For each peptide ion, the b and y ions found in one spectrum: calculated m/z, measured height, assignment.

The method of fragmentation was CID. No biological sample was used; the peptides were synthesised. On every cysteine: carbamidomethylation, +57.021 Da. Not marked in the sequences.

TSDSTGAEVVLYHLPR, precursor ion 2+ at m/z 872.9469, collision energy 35
272.172 142 y2
304.114 21 b3
385.256 221 y3
391.146 30 b4
492.194 38 b5
522.315 387 y4
549.215 45 b6
563.324 74 y9²⁺
620.252 43 b7
627.354 83 y11²⁺
677.878 71 y12²⁺
685.378 962 y5
721.394 567 y13²⁺
737.365 20 b14²⁺
749.295 97 b8
778.907 100 y14²⁺
798.462 999 y6
822.423 27 y15²⁺
848.363 232 b9
897.531 882 y7
947.432 235 b10
996.599 527 y8
1060.516 154 b11
1125.641 390 y9
1196.679 198 y10
1223.579 102 b12
1253.700 267 y11
1354.748 81 y12
1360.638 275 b13
1441.780 43 y13
1473.722 434 b14
1556.807 34 y14
1570.775 47 b15
1643.839 12 y15

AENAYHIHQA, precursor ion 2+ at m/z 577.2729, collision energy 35
201.087 145 b2
218.114 89 y2
303.161 6 y5²⁺
315.130 86 b3
355.172 211 y3
384.693 24 y6²⁺
386.167 119 b4
400.190 5 b7²⁺
420.212 23 y7²⁺
468.257 382 y4
468.720 382 b8²⁺
477.233 719 y8²⁺
532.749 999 b9²⁺
541.754 287 y9²⁺
549.230 99 b5
605.315 350 y5
686.289 215 b6
768.379 294 y6
799.373 193 b7
839.416 102 y7
936.432 405 b8
953.459 121 y8
1064.491 2 b9
1082.501 2 y9

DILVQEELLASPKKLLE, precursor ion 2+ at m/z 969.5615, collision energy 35
342.202 353 b3
374.229 26 y3
441.271 213 b4
443.274 12 y8²⁺
502.324 240 y4
556.358 35 y10²⁺
569.329 64 b5
630.419 123 y5
685.401 47 y12²⁺
698.372 195 b6
718.903 11 b13²⁺
727.471 809 y6
749.430 165 y13²⁺
798.964 266 y14²⁺
814.503 999 y7
827.415 415 b7
839.493 367 b15²⁺
855.506 285 y15²⁺
885.540 708 y8
896.035 892 b16²⁺
912.048 533 y16²⁺
940.499 741 b8
998.624 450 y9
1053.583 517 b9
1111.708 330 y10
1124.620 538 b10
1211.652 270 b11
1240.751 283 y11
1308.705 16 b12
1369.794 256 y12
1436.800 26 b13
1497.852 261 y13
1564.895 147 b14
1596.921 117 y14
1677.979 42 b15
1710.005 24 y15
1791.063 3 b16

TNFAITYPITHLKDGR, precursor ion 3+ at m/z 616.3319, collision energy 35
175.119 3 y1
216.098 92 b2
232.140 56 y2
238.135 3 y4²⁺
347.167 10 y3
363.166 134 b3
363.206 134 y6²⁺
434.203 109 b4
470.272 22 y8²⁺
475.262 10 y4
518.799 139 y9²⁺
547.287 135 b5
588.346 85 y5
600.330 337 y10²⁺
630.325 26 b11²⁺
648.335 43 b6
650.854 687 y11²⁺
707.396 831 y12²⁺
725.405 14 y6
742.915 866 y13²⁺
808.428 97 b14²⁺
811.398 37 b7
816.449 999 y14²⁺
826.453 16 y7
836.938 19 b15²⁺
873.470 21 y15²⁺
908.451 5 b8
939.537 9 y8
1021.535 8 b9
1036.590 14 y9
1122.583 1 b10
1199.653 2 y10
1259.642 1 b11
1300.701 1 y11

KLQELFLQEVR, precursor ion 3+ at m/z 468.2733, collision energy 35
175.119 50 y1
185.626 5 b3²⁺
202.119 5 y3²⁺
242.186 56 b2
250.147 3 b4²⁺
266.148 155 y4²⁺
274.187 142 y2
306.689 32 b5²⁺
322.690 483 y5²⁺
370.245 59 b3
380.224 258 b6²⁺
396.224 243 y6²⁺
403.230 464 y3
436.766 655 b7²⁺
452.766 26 y7²⁺
499.287 95 b4
500.795 230 b8²⁺
517.287 74 y8²⁺
531.289 999 y4
565.316 120 b9²⁺
581.317 21 y9²⁺
612.372 358 b5
614.850 68 b10²⁺
637.859 12 y10²⁺
644.373 306 y5
759.440 670 b6
791.441 73 y6
872.524 114 b7
904.525 1 y7
1000.583 6 b8
1033.568 1 y8
1129.625 3 b9

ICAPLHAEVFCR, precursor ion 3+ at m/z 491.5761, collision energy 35
168.078 4 y2²⁺
175.119 6 y1
274.122 111 b2
291.147 1 y4²⁺
335.150 5 y2
345.159 22 b3
346.681 31 b6²⁺
355.668 2 y5²⁺
382.200 16 b7²⁺
391.187 5 y6²⁺
442.212 4 b4
446.721 34 b8²⁺
459.716 32 y7²⁺
482.218 145 y3
496.255 1 b9²⁺
516.258 21 y8²⁺
555.296 20 b5
564.785 116 y9²⁺
569.789 3 b10²⁺
581.286 19 y4
600.303 999 y10²⁺
649.805 4 b11²⁺
680.318 465 y11²⁺
692.355 5 b6
710.329 27 y5
763.392 1 b7
781.366 45 y6
892.435 7 b8
918.425 8 y7
991.503 1 b9
1031.509 1 y8
1128.562 2 y9
1138.571 1 b10

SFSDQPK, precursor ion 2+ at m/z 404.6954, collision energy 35
147.113 4 y1
235.108 340 b2
244.129 25 y4²⁺
244.166 25 y2
287.645 4 y5²⁺
322.140 22 b3
361.179 28 y6²⁺
372.224 22 y3
437.167 9 b4
487.251 44 y4
565.225 17 b5
574.283 999 y5
662.278 3 b6
721.352 7 y6